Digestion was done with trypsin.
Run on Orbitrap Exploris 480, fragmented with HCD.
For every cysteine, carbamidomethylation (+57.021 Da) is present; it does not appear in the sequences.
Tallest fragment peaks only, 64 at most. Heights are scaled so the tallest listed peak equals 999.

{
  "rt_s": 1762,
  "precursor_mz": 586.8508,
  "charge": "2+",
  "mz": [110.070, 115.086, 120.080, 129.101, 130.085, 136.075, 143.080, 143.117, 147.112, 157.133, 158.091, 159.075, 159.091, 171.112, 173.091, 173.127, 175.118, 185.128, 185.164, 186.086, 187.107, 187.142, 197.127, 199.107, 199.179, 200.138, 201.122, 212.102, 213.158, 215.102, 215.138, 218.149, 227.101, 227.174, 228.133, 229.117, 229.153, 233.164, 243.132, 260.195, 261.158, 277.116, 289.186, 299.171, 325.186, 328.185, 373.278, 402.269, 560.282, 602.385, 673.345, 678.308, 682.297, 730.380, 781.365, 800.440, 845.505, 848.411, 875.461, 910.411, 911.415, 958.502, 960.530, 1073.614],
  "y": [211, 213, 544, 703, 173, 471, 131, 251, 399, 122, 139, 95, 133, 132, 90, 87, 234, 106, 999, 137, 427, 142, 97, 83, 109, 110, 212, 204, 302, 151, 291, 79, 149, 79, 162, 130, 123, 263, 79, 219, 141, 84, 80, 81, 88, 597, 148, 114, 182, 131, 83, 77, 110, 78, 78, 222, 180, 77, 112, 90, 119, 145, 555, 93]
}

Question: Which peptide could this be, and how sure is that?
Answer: VLDGSVTVLAAK, secure, 99%

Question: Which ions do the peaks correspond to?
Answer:
y(1)-H2O: 129.101
y(1)-NH3: 130.085
y(1): 147.112
a(2): 185.164
y(2)-H2O: 200.138
y(2)-NH3: 201.122
b(2): 213.158
y(2): 218.149
y(3): 289.186
b(3): 328.185
y(4): 402.269
y(6): 602.385
y(9): 845.505
y(10): 960.530
y(11): 1073.614

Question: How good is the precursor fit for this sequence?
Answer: Error +4.9 ppm vs. calculated m/z 586.8479.